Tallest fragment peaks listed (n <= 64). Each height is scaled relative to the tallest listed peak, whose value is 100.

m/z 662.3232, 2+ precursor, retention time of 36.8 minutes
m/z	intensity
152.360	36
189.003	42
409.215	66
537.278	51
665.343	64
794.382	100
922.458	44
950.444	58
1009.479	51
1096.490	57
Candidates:
1. LGGSSQEQQSFR, probability 0.90
Explained intensity: 69%
Measured neutral mass: 1322.632 Da
What each peak is:
152.360	36	?
189.003	42	?
409.215	66	y3
537.278	51	y4
665.343	64	y5
794.382	100	y6
922.458	44	?
950.444	58	?
1009.479	51	y8
1096.490	57	y9

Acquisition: Organism: Mus musculus. Protease: trypsin. Setup: Orbitrap Exploris 480, HCD.